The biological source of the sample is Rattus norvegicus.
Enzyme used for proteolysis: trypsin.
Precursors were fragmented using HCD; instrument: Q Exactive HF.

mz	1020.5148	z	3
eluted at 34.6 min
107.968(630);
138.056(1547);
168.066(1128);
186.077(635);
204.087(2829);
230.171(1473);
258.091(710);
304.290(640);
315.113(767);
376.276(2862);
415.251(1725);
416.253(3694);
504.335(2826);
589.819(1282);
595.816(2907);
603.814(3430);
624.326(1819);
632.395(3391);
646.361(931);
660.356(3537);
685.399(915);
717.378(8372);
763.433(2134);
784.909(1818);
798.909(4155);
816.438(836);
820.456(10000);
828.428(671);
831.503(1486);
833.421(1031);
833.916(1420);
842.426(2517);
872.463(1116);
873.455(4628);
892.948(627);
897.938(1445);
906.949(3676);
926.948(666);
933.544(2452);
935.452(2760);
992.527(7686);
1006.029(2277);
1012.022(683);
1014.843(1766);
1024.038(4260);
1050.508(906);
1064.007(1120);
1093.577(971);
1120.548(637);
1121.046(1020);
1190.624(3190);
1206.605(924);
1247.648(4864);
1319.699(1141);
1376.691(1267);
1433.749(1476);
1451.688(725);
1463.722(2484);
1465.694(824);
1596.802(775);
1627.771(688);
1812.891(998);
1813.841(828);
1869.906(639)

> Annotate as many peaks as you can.
y5 = 820.456 | b8(2+) = 717.378 | y9 = 1247.648 | b9(2+) = 798.909 | b3(2+) = 416.253 | b11(2+) = 906.949 | b7(2+) = 660.356 | b6(2+) = 603.814 | y3 = 632.395 | y8 = 1190.624 | y8(2+) = 595.816 | y1 = 376.276 | y2 = 504.335 | b12(2+) = 935.452 | b10(2+) = 842.426 | y11 = 1463.722 | y6 = 933.544 | y4 = 763.433 | y9(2+) = 624.326 | precursor-NH3(3+) = 1014.843 | b3 = 831.503 | b8 = 1433.749 | intact tag = 230.171 | b11-H2O(2+) = 897.938 | b10-NH3(2+) = 833.916 | y10 = 1376.691 | b7 = 1319.699 | b14(2+) = 1064.007 | b10-H2O(2+) = 833.421 | b15(2+)+i = 1121.046 | b11 = 1812.891 | y7 = 1093.577 | b9 = 1596.802 | int(GPC(+57.02)) = 315.113 | int(PC(+57.02)) = 258.091 | b12-NH3(2+) = 926.948 | b12 = 1869.906 | b15(2+) = 1120.548

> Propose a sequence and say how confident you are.
(+229.16)-K(+229.16)EDSC(+57.02)QLNYSEGPC(+57.02)LGMQQK(+229.16)
Est. probability: 99%

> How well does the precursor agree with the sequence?
Calculation gives m/z 1020.5116, hence an error of +3.1 ppm.